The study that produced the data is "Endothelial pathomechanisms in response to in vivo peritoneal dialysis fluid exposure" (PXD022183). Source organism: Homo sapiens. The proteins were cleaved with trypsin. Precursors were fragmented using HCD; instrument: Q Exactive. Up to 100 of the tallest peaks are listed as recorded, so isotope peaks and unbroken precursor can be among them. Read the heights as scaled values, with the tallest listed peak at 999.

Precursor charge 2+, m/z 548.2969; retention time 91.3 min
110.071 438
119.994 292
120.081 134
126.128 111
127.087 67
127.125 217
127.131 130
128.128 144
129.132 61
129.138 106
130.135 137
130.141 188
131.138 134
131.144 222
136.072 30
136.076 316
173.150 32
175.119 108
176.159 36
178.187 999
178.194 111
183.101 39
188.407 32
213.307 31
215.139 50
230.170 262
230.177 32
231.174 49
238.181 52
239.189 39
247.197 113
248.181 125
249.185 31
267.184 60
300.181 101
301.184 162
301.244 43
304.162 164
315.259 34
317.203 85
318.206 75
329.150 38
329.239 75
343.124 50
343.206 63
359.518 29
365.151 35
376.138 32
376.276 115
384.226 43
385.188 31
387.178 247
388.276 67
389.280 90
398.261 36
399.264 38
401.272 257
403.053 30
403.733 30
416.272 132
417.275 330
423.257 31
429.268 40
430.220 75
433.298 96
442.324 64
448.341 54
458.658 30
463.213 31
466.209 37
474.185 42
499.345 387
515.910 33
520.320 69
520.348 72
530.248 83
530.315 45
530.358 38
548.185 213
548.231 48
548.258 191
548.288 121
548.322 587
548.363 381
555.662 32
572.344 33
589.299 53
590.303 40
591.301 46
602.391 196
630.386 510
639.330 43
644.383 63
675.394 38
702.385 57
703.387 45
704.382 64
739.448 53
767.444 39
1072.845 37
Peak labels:
ion	m/z
y2 +YF	329.150
y3 +H	466.209
b1 +(+229.16)-V	329.239
b2 +I	442.324
b3 +G	499.345
b4 +M	630.386
b5 +H	767.444
b5++	384.226
a1	301.244
a4	602.391
a5	739.448
imm H	110.071
imm F	120.081
imm Y	136.076
whole tag	230.170
tag reporter	126.128
tag reporter	127.125
tag reporter	127.131
tag reporter	128.128
tag reporter	129.132
tag reporter	129.138
tag reporter	130.135
tag reporter	130.141
tag reporter	131.138
tag reporter	131.144
whole tag isotope	231.174
Match: (+229.16)-VIGMHYF
Conf.: 95%
Theoretical neutral mass: 1094.5786 Da; Share of listed intensity explained: 36%; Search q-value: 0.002; Cleavage: one end was not made by the enzyme; Residues whose order the peaks leave open: Y6-F7